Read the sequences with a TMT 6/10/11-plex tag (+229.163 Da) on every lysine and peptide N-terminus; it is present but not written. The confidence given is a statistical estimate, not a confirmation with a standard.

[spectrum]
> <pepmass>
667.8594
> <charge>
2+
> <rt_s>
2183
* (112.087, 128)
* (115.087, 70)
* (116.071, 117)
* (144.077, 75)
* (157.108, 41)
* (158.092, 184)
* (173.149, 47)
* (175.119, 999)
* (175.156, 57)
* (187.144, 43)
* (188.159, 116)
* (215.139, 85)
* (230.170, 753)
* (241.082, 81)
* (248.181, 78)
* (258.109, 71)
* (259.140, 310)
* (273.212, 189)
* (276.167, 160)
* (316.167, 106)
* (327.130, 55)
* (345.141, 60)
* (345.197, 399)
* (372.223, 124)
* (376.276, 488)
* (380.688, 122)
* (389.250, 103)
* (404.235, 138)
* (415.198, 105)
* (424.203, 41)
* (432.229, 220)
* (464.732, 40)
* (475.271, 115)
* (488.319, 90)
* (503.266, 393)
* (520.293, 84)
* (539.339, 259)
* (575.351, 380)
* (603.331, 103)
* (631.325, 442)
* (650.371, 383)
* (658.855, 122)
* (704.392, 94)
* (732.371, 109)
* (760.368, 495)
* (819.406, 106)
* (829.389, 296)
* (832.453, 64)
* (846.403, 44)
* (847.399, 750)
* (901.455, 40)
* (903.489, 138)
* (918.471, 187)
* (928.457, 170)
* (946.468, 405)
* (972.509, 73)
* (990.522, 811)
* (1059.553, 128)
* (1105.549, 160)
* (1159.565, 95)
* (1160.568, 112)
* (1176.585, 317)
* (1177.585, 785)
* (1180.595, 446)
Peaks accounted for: y1 +R (175.119), y2 +T (276.167), y3 +I (389.250), y4 +V (488.319), y5 +S (575.351), y6 +E (704.392), y7 +Q (832.453), y8 +A (903.489), y9 +S (990.522), b1 +D (345.197), b2 +S (432.229), b3 +A (503.266), b4 +Q (631.325), b5 +E (760.368), b6 +S (847.399), b7 +V (946.468), b8 +I (1059.553), y1-H2O (157.108), y1-NH3 (158.092), y2-NH3 (259.140), y3-NH3 (372.223), y9-H2O (972.509), b6-H2O (829.389), b7-H2O (928.457), a2 (404.235), a3 (475.271), a4 (603.331), a5 (732.371), a6 (819.406), a7 (918.471), p-H2O 2+ (658.855), int IT-CO (187.144), int IT (215.139), int QE (258.109), int QES-H2O (327.130), int QES (345.141), imm R-NH3 (112.087), intact tag (230.170)
Hits:
#1 DSAQESVITR (0.99)
Modified residues: only the fixed ones
Precursor mass error: +0.1 ppm
Matched intensity: 68%
Source protein: Rab GTPase-activating protein 1-like (RABGAP1L, Q5R372)
Organism: Homo sapiens
Residues whose order the peaks leave open: none

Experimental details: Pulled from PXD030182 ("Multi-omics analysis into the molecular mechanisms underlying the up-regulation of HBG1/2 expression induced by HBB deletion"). Source organism: Homo sapiens. Conditions of this sample: strain: HUDEP2; material: cells; mixed conditions: wild type and HBB knockout. Proteins were subjected to digestion with trypsin. Mass spectrometer: LTQ Orbitrap. Fragmentation method: HCD.